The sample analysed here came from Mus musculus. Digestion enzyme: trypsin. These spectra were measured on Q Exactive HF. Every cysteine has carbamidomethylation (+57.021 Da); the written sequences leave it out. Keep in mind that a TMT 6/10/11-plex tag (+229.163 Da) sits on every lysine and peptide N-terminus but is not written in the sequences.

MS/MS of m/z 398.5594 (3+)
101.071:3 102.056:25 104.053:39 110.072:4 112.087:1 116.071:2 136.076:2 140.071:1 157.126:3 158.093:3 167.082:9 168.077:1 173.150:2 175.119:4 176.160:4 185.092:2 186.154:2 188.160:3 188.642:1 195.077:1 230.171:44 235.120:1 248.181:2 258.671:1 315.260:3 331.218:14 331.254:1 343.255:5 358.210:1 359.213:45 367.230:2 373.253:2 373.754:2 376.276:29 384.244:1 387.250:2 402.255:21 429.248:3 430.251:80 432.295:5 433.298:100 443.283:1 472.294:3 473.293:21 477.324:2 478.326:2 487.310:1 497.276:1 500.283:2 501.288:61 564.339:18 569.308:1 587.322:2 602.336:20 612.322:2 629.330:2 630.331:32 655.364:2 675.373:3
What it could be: {"EAAEMGK": "99%"}
Precursor mass error: +3.0 ppm
Intensity explained: 85%
Cleavages seen: 6 of 6
Ion assignments:
102.056 → imm. E
104.053 → imm. M
188.642 → y1++
230.171 → intact tag
331.218 → a1
359.213 → b1
376.276 → y1
402.255 → a2
430.251 → b2
433.298 → y2
473.293 → a3
501.288 → b3
564.339 → y3
602.336 → a4
612.322 → b4-H2O
630.331 → b4
675.373 → y4-H2O